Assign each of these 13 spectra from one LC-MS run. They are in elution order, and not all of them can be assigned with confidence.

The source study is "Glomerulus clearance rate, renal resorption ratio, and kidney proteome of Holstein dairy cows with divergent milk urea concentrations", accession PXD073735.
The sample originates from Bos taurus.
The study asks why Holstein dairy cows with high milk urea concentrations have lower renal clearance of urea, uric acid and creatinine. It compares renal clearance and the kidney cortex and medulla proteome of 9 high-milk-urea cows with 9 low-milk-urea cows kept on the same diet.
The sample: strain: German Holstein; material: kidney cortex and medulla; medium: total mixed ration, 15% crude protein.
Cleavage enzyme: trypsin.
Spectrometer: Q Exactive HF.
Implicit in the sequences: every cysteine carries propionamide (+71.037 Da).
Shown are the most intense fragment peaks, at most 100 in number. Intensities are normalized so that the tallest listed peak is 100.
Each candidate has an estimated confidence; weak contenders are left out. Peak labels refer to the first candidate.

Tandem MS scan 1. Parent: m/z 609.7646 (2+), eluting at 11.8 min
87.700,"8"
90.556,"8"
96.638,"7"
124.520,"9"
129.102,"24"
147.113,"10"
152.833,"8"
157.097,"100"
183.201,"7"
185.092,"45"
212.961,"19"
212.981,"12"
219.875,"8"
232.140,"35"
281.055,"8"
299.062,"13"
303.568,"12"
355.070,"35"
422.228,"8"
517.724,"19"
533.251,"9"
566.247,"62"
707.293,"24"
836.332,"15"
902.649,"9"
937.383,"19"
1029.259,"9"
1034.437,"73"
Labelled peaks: 232.140 y2; 707.293 y7; 836.332 y8; 937.383 y9; 1034.437 y10; 517.724 y10(2+); 566.247 y11(2+); 185.092 b2; 157.097 a2
Likeliest peptide: SPPTESEGSDGR
Chance of being right: 99%

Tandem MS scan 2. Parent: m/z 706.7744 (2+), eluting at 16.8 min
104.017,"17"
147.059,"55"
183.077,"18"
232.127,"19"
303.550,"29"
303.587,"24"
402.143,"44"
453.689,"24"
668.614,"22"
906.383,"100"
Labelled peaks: 906.383 y7; 453.689 y7(2+); 147.059 a1
Likeliest peptide: CSCAPDCCQAK
Chance of being right: 60%
Next best: other 40%

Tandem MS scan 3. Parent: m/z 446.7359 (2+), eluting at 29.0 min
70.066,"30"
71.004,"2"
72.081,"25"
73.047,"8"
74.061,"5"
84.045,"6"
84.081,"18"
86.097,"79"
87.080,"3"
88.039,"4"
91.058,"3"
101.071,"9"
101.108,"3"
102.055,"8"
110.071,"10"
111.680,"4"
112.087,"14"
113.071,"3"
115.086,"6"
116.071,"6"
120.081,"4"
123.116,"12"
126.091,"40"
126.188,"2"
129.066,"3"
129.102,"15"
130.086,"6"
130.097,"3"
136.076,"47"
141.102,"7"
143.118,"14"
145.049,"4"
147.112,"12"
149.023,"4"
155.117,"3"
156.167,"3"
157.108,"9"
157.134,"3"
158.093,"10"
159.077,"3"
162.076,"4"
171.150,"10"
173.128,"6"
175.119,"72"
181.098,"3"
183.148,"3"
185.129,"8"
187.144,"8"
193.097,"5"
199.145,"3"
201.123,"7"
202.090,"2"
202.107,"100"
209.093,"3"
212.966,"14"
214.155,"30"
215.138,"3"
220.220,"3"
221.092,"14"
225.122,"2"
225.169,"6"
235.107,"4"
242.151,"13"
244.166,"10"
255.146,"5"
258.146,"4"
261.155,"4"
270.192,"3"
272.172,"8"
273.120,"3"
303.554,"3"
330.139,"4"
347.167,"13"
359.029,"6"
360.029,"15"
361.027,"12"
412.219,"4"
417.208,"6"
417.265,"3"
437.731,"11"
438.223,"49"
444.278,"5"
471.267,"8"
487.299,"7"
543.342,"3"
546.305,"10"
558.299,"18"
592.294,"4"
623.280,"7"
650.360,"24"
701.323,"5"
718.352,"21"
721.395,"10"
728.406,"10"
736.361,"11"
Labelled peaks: 175.119 y1; 347.167 y3; 623.280 y5; 736.361 y6; 270.192 b2; 417.265 b3; 546.305 b4; 718.352 b6; 157.108 y1-H2O; 158.093 y1-NH3; 273.120 y2-NH3; 330.139 y3-NH3; 701.323 b6-NH3; 437.731 precursor-H2O(2+); 438.223 precursor-NH3(2+); 84.045 imm. E-H2O; 86.097 imm. L/I; 88.039 imm. D; 102.055 imm. E; 112.087 imm. R-NH3; 120.081 imm. F
Likeliest peptide: RLFEGDR
Chance of being right: 95%

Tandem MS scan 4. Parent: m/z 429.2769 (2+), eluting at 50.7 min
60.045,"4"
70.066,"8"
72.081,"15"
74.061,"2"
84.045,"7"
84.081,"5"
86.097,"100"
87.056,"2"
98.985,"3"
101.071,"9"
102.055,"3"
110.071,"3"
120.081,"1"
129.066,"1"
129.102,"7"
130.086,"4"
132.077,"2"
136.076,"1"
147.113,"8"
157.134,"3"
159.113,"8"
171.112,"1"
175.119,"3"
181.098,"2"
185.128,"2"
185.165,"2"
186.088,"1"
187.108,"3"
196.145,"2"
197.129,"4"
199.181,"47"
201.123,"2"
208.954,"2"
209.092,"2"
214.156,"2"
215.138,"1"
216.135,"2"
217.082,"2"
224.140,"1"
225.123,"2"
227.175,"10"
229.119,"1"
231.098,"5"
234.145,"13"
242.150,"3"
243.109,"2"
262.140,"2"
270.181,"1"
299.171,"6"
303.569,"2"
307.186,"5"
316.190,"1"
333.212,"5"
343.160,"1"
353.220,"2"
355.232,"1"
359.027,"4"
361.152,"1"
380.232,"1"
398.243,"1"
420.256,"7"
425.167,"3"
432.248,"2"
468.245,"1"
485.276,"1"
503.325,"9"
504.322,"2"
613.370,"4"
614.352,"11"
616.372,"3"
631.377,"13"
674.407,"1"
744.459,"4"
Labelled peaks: 147.113 y1; 234.145 y2; 333.212 y3; 503.325 y5; 631.377 y6; 316.190 y6(2+); 744.459 y7; 227.175 b2; 355.232 b3; 129.102 y1-H2O; 130.086 y1-NH3; 216.135 y2-H2O; 215.138 y4-NH3(2+); 613.370 y6-H2O; 614.352 y6-NH3; 307.186 y6-H2O(2+); 199.181 a2; 159.113 int VS-CO; 171.112 int GL; 186.088 int QG; 187.108 int VS; 214.156 int LQ-CO; 242.150 int LQ; 270.181 int GLV; 299.171 int LQG; 60.045 imm. S; 72.081 imm. V; 84.045 imm. Q-NH3; 84.081 imm. K-NH3; 86.097 imm. L/I; 101.071 imm. Q
Likeliest peptide: LLQGLVSK
Chance of being right: 50%
Next best: LIQGLVSK 50%

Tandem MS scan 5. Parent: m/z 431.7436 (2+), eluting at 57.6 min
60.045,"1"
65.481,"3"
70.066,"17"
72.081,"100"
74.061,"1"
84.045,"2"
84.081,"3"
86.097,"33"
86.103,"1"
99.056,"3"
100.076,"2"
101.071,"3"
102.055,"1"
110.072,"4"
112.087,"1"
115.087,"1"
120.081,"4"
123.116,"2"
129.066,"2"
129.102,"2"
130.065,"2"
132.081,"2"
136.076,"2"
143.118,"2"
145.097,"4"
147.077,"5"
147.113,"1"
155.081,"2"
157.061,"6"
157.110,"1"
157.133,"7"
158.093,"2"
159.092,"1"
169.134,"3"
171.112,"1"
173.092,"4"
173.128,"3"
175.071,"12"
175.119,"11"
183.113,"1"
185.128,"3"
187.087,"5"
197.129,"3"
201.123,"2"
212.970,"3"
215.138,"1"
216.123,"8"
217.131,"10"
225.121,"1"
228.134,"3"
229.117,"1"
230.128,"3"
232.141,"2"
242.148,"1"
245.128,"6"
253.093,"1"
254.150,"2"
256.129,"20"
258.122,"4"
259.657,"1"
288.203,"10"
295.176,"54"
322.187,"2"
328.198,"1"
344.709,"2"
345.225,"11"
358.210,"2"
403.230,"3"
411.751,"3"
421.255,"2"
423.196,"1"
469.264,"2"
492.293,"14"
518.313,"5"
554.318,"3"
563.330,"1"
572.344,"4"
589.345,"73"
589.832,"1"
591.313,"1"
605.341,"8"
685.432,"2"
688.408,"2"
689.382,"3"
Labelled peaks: 175.119 y1; 232.141 y2; 345.225 y3; 492.293 y4; 589.345 y5; 295.176 y5(2+); 688.408 y6; 344.709 y6(2+); 175.071 b2; 157.110 y1-H2O; 158.093 y1-NH3; 328.198 y3-NH3; 157.061 b2-H2O; 256.129 b3-H2O; 60.045 a1; 147.077 a2; 143.118 int LG-CO; 169.134 int VP-CO; 171.112 int LG; 197.129 int VP; 245.128 int PF; 358.210 int PFL; 70.066 imm. P; 72.081 imm. V; 86.097 imm. L/I; 112.087 imm. R-NH3; 120.081 imm. F
Likeliest peptide: SSVPFLGR
Chance of being right: 99%

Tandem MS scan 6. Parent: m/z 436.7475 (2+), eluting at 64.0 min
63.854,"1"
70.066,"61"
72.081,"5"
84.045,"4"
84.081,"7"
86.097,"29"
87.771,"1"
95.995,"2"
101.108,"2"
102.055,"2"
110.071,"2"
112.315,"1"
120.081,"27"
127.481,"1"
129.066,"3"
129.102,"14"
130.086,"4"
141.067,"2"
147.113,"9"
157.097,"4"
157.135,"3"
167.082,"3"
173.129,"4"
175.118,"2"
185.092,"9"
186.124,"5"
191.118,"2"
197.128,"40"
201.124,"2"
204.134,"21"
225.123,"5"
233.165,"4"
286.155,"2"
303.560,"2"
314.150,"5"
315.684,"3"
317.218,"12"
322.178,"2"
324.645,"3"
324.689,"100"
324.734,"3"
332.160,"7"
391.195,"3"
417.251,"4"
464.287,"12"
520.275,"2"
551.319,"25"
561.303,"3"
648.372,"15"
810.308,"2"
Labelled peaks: 147.113 y1; 204.134 y2; 317.218 y3; 464.287 y4; 551.319 y5; 648.372 y6; 324.689 y6(2+); 225.123 b2; 322.178 b3; 129.102 y1-H2O; 130.086 y1-NH3; 186.124 y2-H2O; 315.684 y6-H2O(2+); 391.195 b4-H2O; 84.045 a1; 197.128 a2; 157.097 int PS-CO; 167.082 int PS-H2O; 185.092 int PS; 314.150 int PSF-H2O; 332.160 int PSF; 70.066 imm. P; 84.081 imm. K-NH3; 86.097 imm. L/I; 101.108 imm. K; 120.081 imm. F
Likeliest peptide: (pyro)-QIPSFLGK
Chance of being right: 60%
Next best: (pyro)-QISPFLGK 15%; other 25%

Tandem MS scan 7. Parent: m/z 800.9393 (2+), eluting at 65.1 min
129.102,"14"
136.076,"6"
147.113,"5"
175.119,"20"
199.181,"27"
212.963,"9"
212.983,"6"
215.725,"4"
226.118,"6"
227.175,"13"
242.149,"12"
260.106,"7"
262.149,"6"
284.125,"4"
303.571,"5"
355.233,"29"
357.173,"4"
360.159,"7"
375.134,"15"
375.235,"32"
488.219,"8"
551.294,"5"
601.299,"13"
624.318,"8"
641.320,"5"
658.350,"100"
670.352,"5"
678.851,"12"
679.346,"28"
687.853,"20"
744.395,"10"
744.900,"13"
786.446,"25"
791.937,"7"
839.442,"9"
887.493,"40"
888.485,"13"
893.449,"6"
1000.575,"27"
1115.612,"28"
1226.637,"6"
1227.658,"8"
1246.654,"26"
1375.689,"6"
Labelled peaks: 175.119 y1; 262.149 y2; 375.235 y3; 658.350 y6; 786.446 y7; 887.493 y8; 1000.575 y9; 1115.612 y10; 1246.654 y11; 687.853 y12(2+); 744.395 y13(2+); 227.175 b2; 355.233 b3; 601.299 b5; 1226.637 b11; 641.320 y6-NH3; 678.851 y12-H2O(2+); 679.346 y12-NH3(2+); 199.181 a2; 791.937 precursor-H2O(2+); 242.149 int LQ; 260.106 int QM; 284.125 int PAD; 360.159 int MDL; 375.134 int QMD; 488.219 int LQMD; 744.900 y13(2+) 13C
Likeliest peptide: LLQMDLTKPADISR
Chance of being right: 99%

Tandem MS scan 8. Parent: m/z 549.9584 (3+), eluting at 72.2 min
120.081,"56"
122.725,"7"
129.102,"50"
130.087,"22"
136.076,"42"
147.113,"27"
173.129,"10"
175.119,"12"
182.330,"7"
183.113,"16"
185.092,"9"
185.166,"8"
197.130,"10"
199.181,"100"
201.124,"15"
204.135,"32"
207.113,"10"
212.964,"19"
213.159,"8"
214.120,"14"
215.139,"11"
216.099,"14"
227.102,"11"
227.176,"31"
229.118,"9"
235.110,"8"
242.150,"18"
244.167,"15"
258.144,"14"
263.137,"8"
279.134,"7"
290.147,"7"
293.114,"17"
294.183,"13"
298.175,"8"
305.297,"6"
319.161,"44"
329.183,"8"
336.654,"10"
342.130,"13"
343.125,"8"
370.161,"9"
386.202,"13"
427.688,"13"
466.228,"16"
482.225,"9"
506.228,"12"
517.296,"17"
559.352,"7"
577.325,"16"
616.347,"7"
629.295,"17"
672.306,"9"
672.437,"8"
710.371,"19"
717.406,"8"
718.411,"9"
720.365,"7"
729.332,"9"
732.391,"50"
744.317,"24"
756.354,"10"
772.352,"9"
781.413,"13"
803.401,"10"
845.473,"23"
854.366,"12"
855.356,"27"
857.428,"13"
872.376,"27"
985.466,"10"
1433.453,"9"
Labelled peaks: 147.113 y1; 517.296 y4; 732.391 y6; 845.473 y7; 293.114 b2; 506.228 b4; 803.401 b7; 129.102 y1-H2O; 130.087 y1-NH3; 258.144 y2-NH3; 386.202 y3-H2O; 672.306 b6-H2O; 298.175 int PSL; 329.183 int ISQ; 136.076 imm. Y
Likeliest peptide: YEVNPSLISQLEQK
Chance of being right: 90%

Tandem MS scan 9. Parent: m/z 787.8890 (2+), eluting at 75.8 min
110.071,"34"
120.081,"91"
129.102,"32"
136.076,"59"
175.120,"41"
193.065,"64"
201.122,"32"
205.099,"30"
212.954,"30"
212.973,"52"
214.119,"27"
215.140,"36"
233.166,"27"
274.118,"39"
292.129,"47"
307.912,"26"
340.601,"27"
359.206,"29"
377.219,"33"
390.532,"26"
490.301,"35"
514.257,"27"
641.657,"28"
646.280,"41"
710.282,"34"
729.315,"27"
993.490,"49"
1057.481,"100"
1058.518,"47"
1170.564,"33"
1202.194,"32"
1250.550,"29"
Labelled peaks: 193.065 y1; 710.282 y6; 1057.481 y9; 1170.564 y10; 205.099 b2; 292.129 b3; 274.118 b3-H2O; 110.071 imm. H; 120.081 imm. F
Likeliest peptide: FGSLLPIHPVM(ox)SSC
Chance of being right: 90%

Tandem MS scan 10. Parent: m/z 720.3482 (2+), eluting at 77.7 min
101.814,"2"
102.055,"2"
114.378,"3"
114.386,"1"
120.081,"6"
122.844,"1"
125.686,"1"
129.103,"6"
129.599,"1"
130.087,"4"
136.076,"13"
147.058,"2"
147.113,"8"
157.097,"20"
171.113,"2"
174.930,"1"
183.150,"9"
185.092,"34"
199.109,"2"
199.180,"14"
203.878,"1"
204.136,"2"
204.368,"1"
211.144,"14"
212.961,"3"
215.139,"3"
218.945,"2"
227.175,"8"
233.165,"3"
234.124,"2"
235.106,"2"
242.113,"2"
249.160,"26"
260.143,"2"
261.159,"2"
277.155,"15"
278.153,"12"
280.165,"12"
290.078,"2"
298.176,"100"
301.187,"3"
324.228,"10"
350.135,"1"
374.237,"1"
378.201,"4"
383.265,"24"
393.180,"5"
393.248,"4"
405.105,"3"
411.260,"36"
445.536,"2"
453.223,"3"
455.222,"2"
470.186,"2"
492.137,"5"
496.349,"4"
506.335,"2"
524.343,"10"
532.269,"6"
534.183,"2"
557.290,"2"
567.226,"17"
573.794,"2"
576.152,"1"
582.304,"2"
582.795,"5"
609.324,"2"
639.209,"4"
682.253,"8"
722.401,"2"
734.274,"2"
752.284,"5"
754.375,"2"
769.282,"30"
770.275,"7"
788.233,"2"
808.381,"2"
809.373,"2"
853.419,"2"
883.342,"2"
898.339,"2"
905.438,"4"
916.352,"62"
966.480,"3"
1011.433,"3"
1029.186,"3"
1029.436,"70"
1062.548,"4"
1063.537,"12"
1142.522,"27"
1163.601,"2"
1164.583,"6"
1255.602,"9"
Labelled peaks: 147.113 y1; 278.153 y2; 393.180 y3; 567.226 y4; 682.253 y5; 769.282 y6; 916.352 y7; 1029.436 y8; 1142.522 y9; 1255.602 y10; 185.092 b2; 298.176 b3; 411.260 b4; 524.343 b5; 129.103 y1-H2O; 130.087 y1-NH3; 260.143 y2-H2O; 898.339 y7-H2O; 1011.433 y8-H2O; 280.165 b3-H2O; 393.248 b4-H2O; 506.335 b5-H2O; 157.097 a2; 383.265 a4; 496.349 a5; 183.150 int PL-CO; 199.180 int LI-CO; 211.144 int PL; 227.175 int LI; 233.165 int IF-CO; 235.106 int FS; 261.159 int IF; 290.078 int DC; 324.228 int PLI; 350.135 int FSD; 405.105 int DCD; 492.137 int SDCD; 120.081 imm. F
Likeliest peptide: SPLIIFSDCDMK
Chance of being right: 99%

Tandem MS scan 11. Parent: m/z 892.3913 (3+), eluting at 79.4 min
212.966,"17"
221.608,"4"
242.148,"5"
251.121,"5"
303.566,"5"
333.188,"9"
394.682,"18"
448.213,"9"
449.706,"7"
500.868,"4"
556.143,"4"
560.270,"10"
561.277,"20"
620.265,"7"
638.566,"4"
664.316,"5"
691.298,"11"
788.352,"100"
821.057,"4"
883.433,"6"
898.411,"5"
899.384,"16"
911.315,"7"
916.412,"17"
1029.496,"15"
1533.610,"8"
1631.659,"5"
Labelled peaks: 333.188 y3; 448.213 y4; 620.265 y6; 691.298 y7; 788.352 y8; 394.682 y8(2+); 916.412 y9; 1029.496 y10; 1533.610 b14; 898.411 y9-H2O; 899.384 y9-NH3; 449.706 y9-H2O(2+); 664.316 y13-NH3(2+); 251.121 a2; 242.148 int LQ
Likeliest peptide: MFSSGIDLM(ox)DM(ox)ASDLLQPAGDDSAR
Chance of being right: 35%
Next best: M(ox)FSSGIDLMDM(ox)ASDLLQPAGDDSAR 25%; M(ox)FSSGIDLM(ox)DMASDLLQPAGDDSAR 25%

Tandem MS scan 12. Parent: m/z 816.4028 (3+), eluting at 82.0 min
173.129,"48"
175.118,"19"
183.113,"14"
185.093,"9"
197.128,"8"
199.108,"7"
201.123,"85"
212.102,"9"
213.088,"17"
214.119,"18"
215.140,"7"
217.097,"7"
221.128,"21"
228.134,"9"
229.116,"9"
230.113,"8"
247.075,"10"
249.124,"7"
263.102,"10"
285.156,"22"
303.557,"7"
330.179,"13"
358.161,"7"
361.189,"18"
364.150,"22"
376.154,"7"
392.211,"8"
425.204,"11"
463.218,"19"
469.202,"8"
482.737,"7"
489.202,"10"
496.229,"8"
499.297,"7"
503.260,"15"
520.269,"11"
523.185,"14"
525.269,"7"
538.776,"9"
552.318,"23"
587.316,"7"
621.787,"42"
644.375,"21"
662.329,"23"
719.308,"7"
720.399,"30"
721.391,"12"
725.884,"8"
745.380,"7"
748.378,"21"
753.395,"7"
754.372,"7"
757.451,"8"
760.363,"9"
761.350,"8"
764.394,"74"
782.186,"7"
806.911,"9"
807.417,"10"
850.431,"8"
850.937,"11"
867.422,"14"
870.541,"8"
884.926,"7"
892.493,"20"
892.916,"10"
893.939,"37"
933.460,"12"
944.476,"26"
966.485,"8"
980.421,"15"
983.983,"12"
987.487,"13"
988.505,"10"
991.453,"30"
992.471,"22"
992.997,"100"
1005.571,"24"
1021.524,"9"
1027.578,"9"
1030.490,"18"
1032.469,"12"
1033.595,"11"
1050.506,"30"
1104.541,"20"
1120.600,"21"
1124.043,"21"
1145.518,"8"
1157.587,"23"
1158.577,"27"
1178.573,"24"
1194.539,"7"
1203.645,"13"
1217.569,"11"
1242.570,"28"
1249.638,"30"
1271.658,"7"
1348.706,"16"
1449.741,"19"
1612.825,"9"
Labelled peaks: 175.118 y1; 552.318 y4; 764.394 y6; 892.493 y7; 1005.571 y8; 1120.600 y9; 1249.638 y10; 1348.706 y11; 1449.741 y12; 1612.825 y13; 806.911 y13(2+); 850.431 y14(2+); 893.939 y15(2+); 944.476 y16(2+); 992.997 y17(2+); 1050.506 y18(2+); 1124.043 y19(2+); 201.123 b2; 463.218 b4; 884.926 y15-H2O(2+); 983.983 y17-H2O(2+); 183.113 b2-H2O; 330.179 b3-H2O; 980.421 b9-H2O; 173.129 a2; 185.093 int DP-CO; 197.128 int TL-H2O; 199.108 int PT; 213.088 int DP; 215.140 int TL; 221.128 int TF-CO; 249.124 int TF; 263.102 int FD; 364.150 int TFD; 807.417 y13(2+) 13C; 850.937 y14(2+) 13C
Likeliest peptide: VTFDPTSSYTVEDLKPDTLYR
Chance of being right: 99%
Another precursor seems to contribute: DIENQYETQITQIEHEVSSSGQEVQSSAK/4 at m/z 816.88, with 229.116 b2; 358.161 b3; 392.211 y4; 520.269 y5; 748.378 y7; 933.460 y9

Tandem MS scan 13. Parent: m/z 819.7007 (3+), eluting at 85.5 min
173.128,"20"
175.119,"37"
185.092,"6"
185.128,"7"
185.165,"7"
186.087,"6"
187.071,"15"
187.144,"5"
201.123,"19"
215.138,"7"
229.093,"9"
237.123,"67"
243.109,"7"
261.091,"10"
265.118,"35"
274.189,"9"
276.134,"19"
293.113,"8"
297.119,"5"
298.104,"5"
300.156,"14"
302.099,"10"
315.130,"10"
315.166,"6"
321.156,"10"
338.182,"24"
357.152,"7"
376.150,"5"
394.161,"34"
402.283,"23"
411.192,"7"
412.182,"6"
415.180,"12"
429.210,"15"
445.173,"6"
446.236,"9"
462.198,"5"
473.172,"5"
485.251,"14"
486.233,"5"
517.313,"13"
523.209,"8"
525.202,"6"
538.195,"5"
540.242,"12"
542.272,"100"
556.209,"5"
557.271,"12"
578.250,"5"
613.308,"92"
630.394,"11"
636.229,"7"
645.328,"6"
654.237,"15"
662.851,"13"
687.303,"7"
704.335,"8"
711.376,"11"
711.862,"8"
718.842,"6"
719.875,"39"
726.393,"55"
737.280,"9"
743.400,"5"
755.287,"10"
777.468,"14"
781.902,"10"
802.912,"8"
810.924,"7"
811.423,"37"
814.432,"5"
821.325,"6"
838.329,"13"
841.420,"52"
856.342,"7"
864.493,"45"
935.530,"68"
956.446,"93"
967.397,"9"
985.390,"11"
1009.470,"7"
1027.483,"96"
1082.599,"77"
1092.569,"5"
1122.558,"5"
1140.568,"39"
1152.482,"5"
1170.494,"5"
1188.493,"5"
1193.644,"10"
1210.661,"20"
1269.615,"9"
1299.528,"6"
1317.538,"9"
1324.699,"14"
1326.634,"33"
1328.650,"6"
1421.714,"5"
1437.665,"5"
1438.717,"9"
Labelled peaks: 175.119 y1; 338.182 y2; 485.251 y3; 542.272 y4; 613.308 y5; 726.393 y6; 841.420 y7; 956.446 y8; 1027.483 y9; 1140.568 y10; 1269.615 y11; 1326.634 y12; 265.118 b2; 394.161 b3; 525.202 b4; 654.237 b5; 755.287 b6; 856.342 b7; 1188.493 b10; 1317.538 b11; 321.156 y2-NH3; 1009.470 y9-H2O; 1122.558 y10-H2O; 1437.665 y13-NH3; 718.842 y13-H2O(2+); 376.150 b3-H2O; 636.229 b5-H2O; 737.280 b6-H2O; 838.329 b7-H2O; 985.390 b8-H2O; 1299.528 b11-H2O; 237.123 a2; 185.128 int LA; 186.087 int QG; 187.071 int GE; 261.091 int EM; 276.134 int FQ; 293.113 int YE; 297.119 int QGE-H2O; 300.156 int GEL; 302.099 int ADD; 315.130 int QGE; 415.180 int LADD; 462.198 int FQGE
Likeliest peptide: TYEMETTFQGELADDLAGFYR
Chance of being right: 99%
Another precursor seems to contribute: SLNNQFASFIDKVR/2 at m/z 819.93, with 201.123 b2; 274.189 y2; 315.166 b3; 402.283 y3; 429.210 b4; 517.313 y4; 557.271 b5; 630.394 y5; 704.335 b6; 864.493 y7; 935.530 y8; 1082.599 y9; 1210.661 y10; 1324.699 y11